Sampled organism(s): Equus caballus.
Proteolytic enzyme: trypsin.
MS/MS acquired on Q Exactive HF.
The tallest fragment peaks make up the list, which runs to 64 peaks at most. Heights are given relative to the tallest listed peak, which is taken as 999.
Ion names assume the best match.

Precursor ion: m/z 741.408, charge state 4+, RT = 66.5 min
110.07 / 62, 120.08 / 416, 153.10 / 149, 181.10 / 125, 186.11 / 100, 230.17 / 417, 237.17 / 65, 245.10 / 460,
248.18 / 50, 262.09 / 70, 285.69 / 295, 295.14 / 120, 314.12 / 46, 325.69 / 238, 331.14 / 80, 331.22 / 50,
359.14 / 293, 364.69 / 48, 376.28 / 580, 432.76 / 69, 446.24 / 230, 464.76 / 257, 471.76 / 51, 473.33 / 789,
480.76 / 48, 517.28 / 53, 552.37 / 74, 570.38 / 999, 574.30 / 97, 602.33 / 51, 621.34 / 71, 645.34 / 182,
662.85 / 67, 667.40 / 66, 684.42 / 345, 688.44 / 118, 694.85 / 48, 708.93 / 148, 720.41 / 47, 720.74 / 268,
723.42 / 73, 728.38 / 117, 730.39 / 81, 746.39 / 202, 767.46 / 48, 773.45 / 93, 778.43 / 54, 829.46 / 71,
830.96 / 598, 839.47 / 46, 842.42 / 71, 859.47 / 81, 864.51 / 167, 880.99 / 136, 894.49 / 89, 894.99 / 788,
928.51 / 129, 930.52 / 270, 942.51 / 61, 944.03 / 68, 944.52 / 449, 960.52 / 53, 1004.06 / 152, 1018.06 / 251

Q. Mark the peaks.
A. y3 (570.38); y2 (473.33); b13 2+ (894.99); b12 2+ (830.96); y1 (376.28); int(PM[+15.9949]) (245.10); b14 2+ (944.52); tag ion (230.17); F immonium (120.08); y4 (684.42); y3 2+ (285.69); int(PM[+15.9949]N) (359.14); y6 2+ (464.76); b15 2+ (1018.06); b2 (446.24); b6 (746.39); b5 (645.34); y6-CH4SO (864.51); b10 2+ (708.93); y6 (928.51); b6-H2O (728.38); b4 (574.30); b11 2+ (773.45); int(K[+229.1629]EDQ) (730.39); b7 (859.47); y3-H2O (552.37); int(M[+15.9949]N) (262.09); y6-CH4SO 2+ (432.76); y4-NH3 (667.40); y2 2+ (237.17); b8-H2O (942.51); b3 (517.28); b8 (960.52); int(K[+229.1629]ED) (602.33); b1 (331.22); y5-CH4SO (767.46)

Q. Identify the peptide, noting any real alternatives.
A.
  [+229.1629]-TDAGATLTVK[+229.1629]EDQVFPM[+15.9949]NPPK[+229.1629] (prob. 99%)

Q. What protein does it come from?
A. Myosin-2 (MYH2, Q8MJV1), residues 64 to 84 (shared; other genes: 1).